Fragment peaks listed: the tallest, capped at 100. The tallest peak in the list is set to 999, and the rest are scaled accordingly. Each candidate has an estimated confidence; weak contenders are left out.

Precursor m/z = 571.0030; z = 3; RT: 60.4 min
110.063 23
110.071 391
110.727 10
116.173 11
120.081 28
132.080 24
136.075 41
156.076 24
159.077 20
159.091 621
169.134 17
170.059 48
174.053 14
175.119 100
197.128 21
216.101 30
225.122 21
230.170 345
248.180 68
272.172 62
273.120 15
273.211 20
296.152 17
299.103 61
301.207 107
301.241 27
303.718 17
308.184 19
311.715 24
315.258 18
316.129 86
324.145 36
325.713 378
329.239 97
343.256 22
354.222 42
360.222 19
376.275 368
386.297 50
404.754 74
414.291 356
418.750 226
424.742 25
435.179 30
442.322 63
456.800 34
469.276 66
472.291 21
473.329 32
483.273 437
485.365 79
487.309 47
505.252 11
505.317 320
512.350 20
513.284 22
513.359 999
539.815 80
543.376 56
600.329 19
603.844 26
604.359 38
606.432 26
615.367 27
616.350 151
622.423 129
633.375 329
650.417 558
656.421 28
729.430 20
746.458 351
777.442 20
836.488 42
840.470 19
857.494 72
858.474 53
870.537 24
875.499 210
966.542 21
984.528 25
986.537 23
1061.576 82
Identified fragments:
376.275,y1 +K[+229.1629]
505.317,y2 +E
633.375,y3 +Q
746.458,y4 +L
875.499,y5 +E
1061.576,y6 +W
301.207,b1 +[+229.1629]-A
414.291,b2 +L
513.359,b3 +V
650.417,b4 +H
325.713,b4(2+)
836.488,b5 +W
418.750,b5(2+)
483.273,b6(2+) +E
539.815,b7(2+) +L
603.844,b8(2+) +Q
487.309,y2-H2O
615.367,y3-H2O
616.350,y3-NH3
308.184,y3-H2O(2+)
729.430,y4-NH3
857.494,y5-H2O
858.474,y5-NH3
273.211,a1
386.297,a2
485.365,a3
622.423,a4
296.152,int HW-CO
316.129,int WE
324.145,int HW
110.071,Imm-H
159.091,Imm-W
230.170,tag ion
Putative IDs:
#1 [+229.1629]-ALVHWELQEK[+229.1629]	0.99
Modifications: a TMT 6/10/11-plex tag on the N-terminus and a TMT 6/10/11-plex tag on K10; Chemical formula: C74[13C]8H129N17[15N]2O20; Monoisotopic mass: 1709.9870 Da; Mass error: +0.1 ppm; Backbone bonds with an ion: 9 of 9; Precursor neutral mass: 1709.987 Da; Order taken from the database: none

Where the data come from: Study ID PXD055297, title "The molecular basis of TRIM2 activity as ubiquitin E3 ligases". Species listed for the study: Homo sapiens and Mus musculus. For digestion, trypsin was used. Fragmentation | HCD.